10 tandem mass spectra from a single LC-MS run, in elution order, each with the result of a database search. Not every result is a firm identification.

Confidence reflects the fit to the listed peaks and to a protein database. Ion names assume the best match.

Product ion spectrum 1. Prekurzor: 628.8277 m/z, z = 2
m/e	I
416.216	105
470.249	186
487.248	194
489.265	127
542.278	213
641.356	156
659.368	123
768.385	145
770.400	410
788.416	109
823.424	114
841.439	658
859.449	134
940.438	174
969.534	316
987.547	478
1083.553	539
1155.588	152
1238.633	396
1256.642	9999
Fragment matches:
416.216: b_4
487.248: b_5
489.265: y_5
641.356: y_7-H2O
659.368: y_7
768.385: b_8
770.400: y_8
823.424: y_9-H2O
841.439: y_9
940.438: b_10
969.534: y_10
1155.588: y_12
1256.642: p
Candidate peptides:
* TADKAE[Dehydrated]AVGDAVK | fairly confident
Calculated mass: 1255.6408 Da; Precursor error: +0.0 ppm; Share of listed intensity explained: 86%

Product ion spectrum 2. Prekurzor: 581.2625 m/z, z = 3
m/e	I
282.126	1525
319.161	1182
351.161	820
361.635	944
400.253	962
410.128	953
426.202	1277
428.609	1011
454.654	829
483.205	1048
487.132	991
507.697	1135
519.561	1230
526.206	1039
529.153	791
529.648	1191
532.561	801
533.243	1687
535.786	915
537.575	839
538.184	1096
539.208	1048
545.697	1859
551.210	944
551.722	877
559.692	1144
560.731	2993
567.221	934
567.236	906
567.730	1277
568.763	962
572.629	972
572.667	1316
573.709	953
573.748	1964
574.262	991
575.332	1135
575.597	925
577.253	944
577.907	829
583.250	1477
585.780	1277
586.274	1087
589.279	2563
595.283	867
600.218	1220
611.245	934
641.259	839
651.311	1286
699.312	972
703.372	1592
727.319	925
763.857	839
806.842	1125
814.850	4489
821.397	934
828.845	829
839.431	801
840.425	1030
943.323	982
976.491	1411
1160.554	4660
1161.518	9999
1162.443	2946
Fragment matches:
575.597: p-NH3³⁺
577.253: b_10²⁺
585.780: y_9²⁺
589.279: y_4
727.319: b_12²⁺
814.850: y_13²⁺
839.431: y_6
976.491: y_7
Candidate peptides:
* INDDNPN[Ammonia-loss]HHLWNNR | doubtful
* IN[Ammonia-loss]DDNPNHHLWNNR | doubtful

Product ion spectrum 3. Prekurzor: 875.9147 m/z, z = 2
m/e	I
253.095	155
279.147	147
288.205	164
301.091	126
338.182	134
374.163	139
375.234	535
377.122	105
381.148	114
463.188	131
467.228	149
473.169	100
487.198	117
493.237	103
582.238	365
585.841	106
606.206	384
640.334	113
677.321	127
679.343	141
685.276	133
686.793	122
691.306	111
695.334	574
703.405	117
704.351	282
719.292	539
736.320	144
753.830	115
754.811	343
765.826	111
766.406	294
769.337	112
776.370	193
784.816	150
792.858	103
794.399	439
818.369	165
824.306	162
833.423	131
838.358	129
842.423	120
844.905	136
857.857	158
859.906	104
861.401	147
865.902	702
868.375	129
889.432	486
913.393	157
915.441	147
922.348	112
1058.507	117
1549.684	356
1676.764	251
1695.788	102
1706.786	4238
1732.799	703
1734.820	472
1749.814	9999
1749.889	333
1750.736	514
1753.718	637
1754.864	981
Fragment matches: -
Candidate peptides: unidentified

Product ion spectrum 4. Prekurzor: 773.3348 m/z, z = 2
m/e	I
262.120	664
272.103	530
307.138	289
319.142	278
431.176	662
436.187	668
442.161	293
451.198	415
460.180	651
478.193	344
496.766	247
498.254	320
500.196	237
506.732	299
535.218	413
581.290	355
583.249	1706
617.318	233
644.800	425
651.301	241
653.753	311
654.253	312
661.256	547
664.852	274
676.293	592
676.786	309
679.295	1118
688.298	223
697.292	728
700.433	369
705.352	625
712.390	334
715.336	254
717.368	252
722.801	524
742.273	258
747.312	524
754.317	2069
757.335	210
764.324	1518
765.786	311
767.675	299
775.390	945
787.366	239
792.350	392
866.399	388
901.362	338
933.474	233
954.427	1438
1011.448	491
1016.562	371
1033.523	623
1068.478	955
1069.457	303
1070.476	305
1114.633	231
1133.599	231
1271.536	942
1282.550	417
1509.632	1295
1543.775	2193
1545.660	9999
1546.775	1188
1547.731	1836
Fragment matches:
307.138: y_2
319.142: int. GNF
436.187: y_3
460.180: b_4-H2O
478.193: b_4
535.218: b_5
583.249: y_4
661.256: b_7-H2O
679.295: y_12²⁺
697.292: y_5
722.801: y_13²⁺
754.317: y_6
764.324: p-H2O²⁺
792.350: b_8
954.427: y_8
1011.448: y_9
1068.478: y_10
1545.660: p
Candidate peptides:
* TSSW[Oxidation]GGSLGNFEC[Carbamidomethyl]K | leaning

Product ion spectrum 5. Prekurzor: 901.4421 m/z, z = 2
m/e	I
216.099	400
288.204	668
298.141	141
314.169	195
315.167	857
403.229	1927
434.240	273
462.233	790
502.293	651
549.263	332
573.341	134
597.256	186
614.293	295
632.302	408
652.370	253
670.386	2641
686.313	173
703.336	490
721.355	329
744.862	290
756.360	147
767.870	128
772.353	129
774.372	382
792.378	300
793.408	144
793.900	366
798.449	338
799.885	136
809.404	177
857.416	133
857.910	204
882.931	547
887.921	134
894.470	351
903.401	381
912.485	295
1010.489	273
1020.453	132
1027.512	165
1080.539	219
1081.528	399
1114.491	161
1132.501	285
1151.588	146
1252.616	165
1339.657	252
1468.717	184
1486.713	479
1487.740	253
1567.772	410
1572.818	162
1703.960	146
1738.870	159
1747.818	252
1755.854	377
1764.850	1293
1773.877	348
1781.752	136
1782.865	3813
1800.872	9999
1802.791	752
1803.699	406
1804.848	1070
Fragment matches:
216.099: b_2
288.204: y_2
298.141: b_3-NH3
315.167: b_3
403.229: y_3
434.240: a_4
462.233: b_4
502.293: y_4
549.263: b_5
573.341: y_5
632.302: b_6-H2O
652.370: y_6-H2O
670.386: y_6
703.336: b_7-H2O
721.355: b_7
774.372: b_8-H2O
792.378: b_8
793.900: y_15²⁺
798.449: y_7
857.910: y_16²⁺
1010.489: y_9
1081.528: y_10
1114.491: b_11-H2O
1132.501: b_11
1487.740: y_14
Candidate peptides:
* SQVFSTAADN[Ammonia-loss]QPAVDIR | doubtful

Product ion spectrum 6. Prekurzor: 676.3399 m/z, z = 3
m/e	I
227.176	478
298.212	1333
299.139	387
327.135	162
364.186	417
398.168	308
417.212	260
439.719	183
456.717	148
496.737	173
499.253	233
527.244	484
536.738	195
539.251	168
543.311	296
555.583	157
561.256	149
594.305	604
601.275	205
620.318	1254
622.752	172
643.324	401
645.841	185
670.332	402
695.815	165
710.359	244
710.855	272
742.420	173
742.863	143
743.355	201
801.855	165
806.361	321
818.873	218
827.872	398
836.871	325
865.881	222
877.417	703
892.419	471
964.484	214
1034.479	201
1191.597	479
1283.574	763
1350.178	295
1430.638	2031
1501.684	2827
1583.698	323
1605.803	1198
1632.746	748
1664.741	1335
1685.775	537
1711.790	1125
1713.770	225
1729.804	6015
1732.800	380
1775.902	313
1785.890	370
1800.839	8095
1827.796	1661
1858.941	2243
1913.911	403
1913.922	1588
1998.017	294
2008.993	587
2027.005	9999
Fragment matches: -
Candidate peptides: not identified

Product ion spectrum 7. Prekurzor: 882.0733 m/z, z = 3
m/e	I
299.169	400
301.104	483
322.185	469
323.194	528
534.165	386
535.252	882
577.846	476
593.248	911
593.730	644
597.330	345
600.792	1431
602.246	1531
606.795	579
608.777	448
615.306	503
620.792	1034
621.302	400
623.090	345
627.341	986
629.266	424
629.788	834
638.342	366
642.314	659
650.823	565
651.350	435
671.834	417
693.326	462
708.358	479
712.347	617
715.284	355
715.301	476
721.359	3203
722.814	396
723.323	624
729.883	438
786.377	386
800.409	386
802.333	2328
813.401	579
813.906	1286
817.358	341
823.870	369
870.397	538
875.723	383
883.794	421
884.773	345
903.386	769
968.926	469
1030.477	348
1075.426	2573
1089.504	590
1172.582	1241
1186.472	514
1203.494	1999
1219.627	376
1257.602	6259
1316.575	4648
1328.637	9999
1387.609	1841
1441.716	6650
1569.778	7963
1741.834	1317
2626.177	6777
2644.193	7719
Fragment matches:
299.169: int. VAQ
322.185: y_2
535.252: b_10-H2O²⁺
593.248: y_10-H2O²⁺
593.730: y_10-NH3²⁺
600.792: b_11²⁺
602.246: y_10²⁺
620.792: b_12-NH3²⁺
712.347: b_14-H2O²⁺
715.301: y_5
721.359: b_14²⁺
722.814: y_13²⁺
802.333: y_6
813.906: b_16²⁺
903.386: y_7
1030.477: b_9
1075.426: y_9
1186.472: y_10-NH3
1203.494: y_10
1257.602: b_12
1316.575: y_11
1328.637: b_13
1387.609: y_12
1441.716: b_14
1569.778: b_15
1741.834: b_17
2644.193: p
Candidate peptides:
* VVAQHNYMSGLGALQGDTSN[Deamidated]DYFR | fairly confident
Calculated mass: 2643.2024 Da; Precursor error: -1.6 ppm; Share of listed intensity explained: 73%

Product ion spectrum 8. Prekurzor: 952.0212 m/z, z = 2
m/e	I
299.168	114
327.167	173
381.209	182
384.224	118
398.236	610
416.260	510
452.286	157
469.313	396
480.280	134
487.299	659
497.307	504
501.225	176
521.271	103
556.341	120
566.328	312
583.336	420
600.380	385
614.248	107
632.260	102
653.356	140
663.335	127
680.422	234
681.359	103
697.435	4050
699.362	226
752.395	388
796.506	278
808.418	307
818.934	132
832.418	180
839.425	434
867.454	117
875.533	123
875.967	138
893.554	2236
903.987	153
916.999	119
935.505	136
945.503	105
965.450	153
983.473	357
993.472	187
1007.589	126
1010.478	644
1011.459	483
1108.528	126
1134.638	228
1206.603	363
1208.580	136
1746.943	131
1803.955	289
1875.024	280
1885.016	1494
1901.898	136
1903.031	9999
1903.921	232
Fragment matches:
299.168: int. GIQ
381.209: b_4-NH3
398.236: b_4
416.260: y_3
469.313: a_5
480.280: b_5-NH3
487.299: y_4
497.307: b_5
566.328: b_6
600.380: y_5
653.356: a_7
663.335: b_7-H2O
681.359: b_7
697.435: y_6
752.395: b_8
796.506: y_7
808.418: y_16-H2O²⁺
839.425: b_9
893.554: y_8
993.472: b_11-NH3
1007.589: y_9
1010.478: b_11
1134.638: y_11-NH3
1206.603: b_13
1746.943: y_17
1803.955: y_18
1903.031: p
Candidate peptides:
* VGIQVS[Dehydrated]DASGNPVPLAQLR | tentative
* VGIQVSD[Dehydrated]ASGNPVPLAQLR | doubtful
* VGIQVSDAS[Dehydrated]GNPVPLAQLR | doubtful

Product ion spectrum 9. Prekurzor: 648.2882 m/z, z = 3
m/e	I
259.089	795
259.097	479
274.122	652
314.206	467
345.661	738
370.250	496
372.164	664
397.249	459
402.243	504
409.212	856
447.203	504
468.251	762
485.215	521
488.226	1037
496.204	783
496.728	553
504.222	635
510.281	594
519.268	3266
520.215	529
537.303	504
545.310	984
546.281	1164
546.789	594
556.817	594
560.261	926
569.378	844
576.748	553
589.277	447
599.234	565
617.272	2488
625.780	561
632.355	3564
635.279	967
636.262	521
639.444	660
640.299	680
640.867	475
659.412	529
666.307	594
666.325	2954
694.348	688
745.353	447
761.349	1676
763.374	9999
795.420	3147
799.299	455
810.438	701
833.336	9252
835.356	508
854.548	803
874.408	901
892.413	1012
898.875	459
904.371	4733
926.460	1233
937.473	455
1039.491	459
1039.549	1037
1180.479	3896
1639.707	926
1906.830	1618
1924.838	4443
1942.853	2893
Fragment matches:
468.251: b_4
488.226: int. PFGW
520.215: int. FGWE
617.272: int. PFGWE
666.325: y_5
694.348: b_6
745.353: y_6-H2O
763.374: y_6
833.336: b_7
874.408: y_7-H2O
892.413: y_7
898.875: b_15²⁺
904.371: b_8
1039.491: y_8
1180.479: b_10
1942.853: p
Candidate peptides:
* RPVDPEDAFEPFGWEK with an aluminium ion in place of three protons (+23.958 Da); the site is not settled | fairly confident

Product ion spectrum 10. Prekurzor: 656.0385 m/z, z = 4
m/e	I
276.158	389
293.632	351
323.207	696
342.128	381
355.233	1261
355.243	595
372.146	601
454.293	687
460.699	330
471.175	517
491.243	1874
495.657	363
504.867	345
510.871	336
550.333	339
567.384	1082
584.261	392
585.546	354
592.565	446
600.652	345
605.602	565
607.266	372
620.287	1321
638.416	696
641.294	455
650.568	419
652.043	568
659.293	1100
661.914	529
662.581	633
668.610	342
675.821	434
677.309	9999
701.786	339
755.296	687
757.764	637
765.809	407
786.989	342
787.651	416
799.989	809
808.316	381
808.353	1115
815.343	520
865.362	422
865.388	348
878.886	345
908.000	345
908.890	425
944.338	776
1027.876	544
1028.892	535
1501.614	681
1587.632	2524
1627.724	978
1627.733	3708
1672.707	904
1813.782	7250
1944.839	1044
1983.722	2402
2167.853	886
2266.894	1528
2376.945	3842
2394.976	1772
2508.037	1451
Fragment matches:
276.158: y_2
342.128: int. PDE
355.233: b_3
491.243: y_4
567.384: b_5
620.287: y_5
638.416: b_6
659.293: y_6-H2O
677.309: y_6
757.764: y_13²⁺
808.353: y_7
865.362: y_8
1027.876: y_18²⁺
1627.733: b_14
1813.782: b_16
1944.839: b_17
1983.722: y_17
2167.853: y_19
2266.894: y_20
2376.945: y_21-H2O
2394.976: y_21
2508.037: y_22
Candidate peptides:
* LLQVLAPDEQGFYDEGMGETNEK with a calcium ion in place of two protons (+37.947 Da); the site is not settled | fairly confident

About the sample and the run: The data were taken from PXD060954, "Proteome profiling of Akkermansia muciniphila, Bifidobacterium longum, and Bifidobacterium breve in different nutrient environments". Sample origin: Akkermansia muciniphila ATCC BAA-835. Sample conditions: strain: ATCC BAA-835; treatment: monoculture; medium: BHI base medium; material: cell pellet; time: 24 h. Digestion enzyme: trypsin. Measurements were performed with timsTOF Pro as the instrument.